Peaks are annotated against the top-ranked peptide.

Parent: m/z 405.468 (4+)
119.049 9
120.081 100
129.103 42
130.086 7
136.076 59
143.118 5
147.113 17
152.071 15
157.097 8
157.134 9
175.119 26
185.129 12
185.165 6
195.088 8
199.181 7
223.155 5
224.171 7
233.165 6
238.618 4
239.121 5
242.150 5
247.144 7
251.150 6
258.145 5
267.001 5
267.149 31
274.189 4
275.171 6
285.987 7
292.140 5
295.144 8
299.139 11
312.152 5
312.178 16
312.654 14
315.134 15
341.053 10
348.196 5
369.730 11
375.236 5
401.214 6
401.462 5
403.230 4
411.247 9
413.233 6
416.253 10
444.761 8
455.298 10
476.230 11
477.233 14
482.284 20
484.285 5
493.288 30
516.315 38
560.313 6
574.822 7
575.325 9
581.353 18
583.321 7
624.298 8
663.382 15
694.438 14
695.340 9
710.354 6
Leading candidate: no peptide assigned

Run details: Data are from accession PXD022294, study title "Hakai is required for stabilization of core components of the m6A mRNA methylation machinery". The sample originates from Drosophila melanogaster. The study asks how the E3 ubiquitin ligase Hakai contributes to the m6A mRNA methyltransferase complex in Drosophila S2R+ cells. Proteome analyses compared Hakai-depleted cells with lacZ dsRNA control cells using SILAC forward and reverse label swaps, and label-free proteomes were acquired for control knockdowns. Conditions of this sample: strain: S2R+; material: cells; genotype: control knockdown (lacZ dsRNA). Peptides were produced with trypsin as the protease. Acquired on Q Exactive Plus with HCD.